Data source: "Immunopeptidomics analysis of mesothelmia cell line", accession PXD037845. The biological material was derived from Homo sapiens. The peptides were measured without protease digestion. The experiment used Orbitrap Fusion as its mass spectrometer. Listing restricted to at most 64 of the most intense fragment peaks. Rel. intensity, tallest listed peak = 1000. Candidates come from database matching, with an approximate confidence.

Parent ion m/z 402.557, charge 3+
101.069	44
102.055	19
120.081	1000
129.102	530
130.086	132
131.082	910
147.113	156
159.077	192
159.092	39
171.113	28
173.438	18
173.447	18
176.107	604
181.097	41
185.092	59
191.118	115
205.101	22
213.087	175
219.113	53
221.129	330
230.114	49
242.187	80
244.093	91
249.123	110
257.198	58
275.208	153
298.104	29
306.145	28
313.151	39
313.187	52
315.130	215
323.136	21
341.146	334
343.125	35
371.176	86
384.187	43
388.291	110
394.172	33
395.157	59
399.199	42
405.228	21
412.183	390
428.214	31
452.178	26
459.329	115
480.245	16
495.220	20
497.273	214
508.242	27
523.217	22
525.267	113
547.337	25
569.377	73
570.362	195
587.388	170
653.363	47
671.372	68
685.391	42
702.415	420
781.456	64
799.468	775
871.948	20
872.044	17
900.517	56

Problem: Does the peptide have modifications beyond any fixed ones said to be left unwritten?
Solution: No modification to report.

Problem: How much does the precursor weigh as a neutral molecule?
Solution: 1204.649 Da, obtained as 3 × (m/z − 1.00728).

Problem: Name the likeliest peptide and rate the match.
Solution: SAFTPDQALKK, probability 0.99

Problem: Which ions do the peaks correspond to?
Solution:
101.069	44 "imm(Q)"
102.055	19 "?"
120.081	1000 "imm(F)"
129.102	530 "y1-H2O+"
130.086	132 "y1-NH3+"
131.082	910 "a2+"
147.113	156 "y1+"
159.077	192 "b2+"
159.092	39 "?"
171.113	28 "?"
173.438	18 "?"
173.447	18 "?"
176.107	604 "?"
181.097	41 "?"
185.092	59 "int(PD-CO)"
191.118	115 "int(AF-CO)"
205.101	22 "?"
213.087	175 "int(PD)"
219.113	53 "int(AF)"
221.129	330 "int(FT-CO)"
230.114	49 "?"
242.187	80 "int(LK)"
244.093	91 "int(DQ)"
249.123	110 "int(FT)"
257.198	58 "y2-H2O+"
275.208	153 "y2+"
298.104	29 "?"
306.145	28 "b3+"
313.151	39 "?"
313.187	52 "int(QAL)"
315.130	215 "int(DQA)"
323.136	21 "?"
341.146	334 "int(PDQ)"
343.125	35 "?"
371.176	86 "?"
384.187	43 "?"
388.291	110 "y3+"
394.172	33 "?"
395.157	59 "?"
399.199	42 "?"
405.228	21 "?"
412.183	390 "int(PDQA)"
428.214	31 "int(DQAL)"
452.178	26 "?"
459.329	115 "y4+"
480.245	16 "?"
495.220	20 "?"
497.273	214 "?"
508.242	27 "?"
523.217	22 "?"
525.267	113 "int(PDQAL)"
547.337	25 "?"
569.377	73 "?"
570.362	195 "y5-NH3+"
587.388	170 "y5+"
653.363	47 "int(PDQALK)"
671.372	68 "?"
685.391	42 "y6-NH3+"
702.415	420 "y6+"
781.456	64 "y7-H2O+"
799.468	775 "y7+"
871.948	20 "?"
872.044	17 "?"
900.517	56 "y8+"

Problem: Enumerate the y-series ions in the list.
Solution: y1, y2, y3, y4, y5, y6, y7 and y8.